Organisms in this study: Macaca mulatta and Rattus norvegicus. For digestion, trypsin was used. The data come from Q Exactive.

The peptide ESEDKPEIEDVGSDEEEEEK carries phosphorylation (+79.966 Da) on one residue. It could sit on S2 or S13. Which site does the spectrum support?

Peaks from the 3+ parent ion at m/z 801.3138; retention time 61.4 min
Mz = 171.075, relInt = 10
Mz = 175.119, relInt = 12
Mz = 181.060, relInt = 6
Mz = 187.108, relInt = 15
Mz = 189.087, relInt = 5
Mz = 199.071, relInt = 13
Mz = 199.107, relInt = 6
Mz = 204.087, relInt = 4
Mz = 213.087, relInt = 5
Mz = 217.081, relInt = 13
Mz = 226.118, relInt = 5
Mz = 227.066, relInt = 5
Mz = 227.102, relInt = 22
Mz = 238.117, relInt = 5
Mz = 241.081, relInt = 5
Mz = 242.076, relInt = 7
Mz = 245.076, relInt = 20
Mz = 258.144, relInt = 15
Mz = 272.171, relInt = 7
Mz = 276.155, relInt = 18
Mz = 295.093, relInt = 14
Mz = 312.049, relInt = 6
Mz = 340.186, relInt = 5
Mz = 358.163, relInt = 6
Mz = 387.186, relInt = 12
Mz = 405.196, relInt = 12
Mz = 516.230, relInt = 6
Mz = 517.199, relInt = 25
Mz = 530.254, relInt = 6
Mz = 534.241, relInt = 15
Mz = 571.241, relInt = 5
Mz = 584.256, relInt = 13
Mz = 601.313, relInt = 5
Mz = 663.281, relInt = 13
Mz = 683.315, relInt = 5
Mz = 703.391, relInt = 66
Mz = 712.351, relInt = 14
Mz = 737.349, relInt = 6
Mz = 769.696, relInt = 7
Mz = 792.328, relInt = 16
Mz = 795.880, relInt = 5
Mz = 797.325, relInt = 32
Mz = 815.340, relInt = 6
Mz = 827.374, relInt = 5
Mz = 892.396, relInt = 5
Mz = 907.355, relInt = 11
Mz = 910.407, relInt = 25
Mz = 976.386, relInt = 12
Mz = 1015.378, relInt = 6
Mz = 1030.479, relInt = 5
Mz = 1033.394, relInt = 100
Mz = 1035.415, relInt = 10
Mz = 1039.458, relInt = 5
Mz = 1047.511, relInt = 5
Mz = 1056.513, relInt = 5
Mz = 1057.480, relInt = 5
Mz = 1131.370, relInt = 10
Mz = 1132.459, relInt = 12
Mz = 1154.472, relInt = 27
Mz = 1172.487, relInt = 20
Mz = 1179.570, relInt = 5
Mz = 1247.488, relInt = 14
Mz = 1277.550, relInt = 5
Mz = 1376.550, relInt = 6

Site: S13. Peptide: ESEDKPEIEDVGS[+79.9663]DEEEEEK. On the basis of b2 at 217.081, y9 at 1131.370 and b10 at 1172.487, the site that fits is S13, not S2.

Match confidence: 99%
Ions assigned:
y2: 276.155
y3: 405.196
y4: 534.241
y5: 663.281
y6: 792.328
y7: 907.355
y9: 1131.370
b2: 217.081
b7: 815.340
b9: 1057.480
b10: 1172.487
y2-H2O: 258.144
y3-H2O: 387.186
y4-H2O: 516.230
y9-H3PO4: 1033.394
y9-H3PO4^2: 517.199
y10-H3PO4: 1132.459
y11-H3PO4: 1247.488
b2-H2O: 199.071
b5-H2O: 571.241
b7-H2O: 797.325
b8-H2O: 910.407
b9-H2O: 1039.458
b10-H2O: 1154.472
a2: 189.087
internal-PE-CO: 199.107
internal-ED-H2O: 227.066
internal-PE: 227.102
internal-ED: 245.076
internal-PEI: 340.186
internal-IED: 358.163
internal-PEIED: 584.256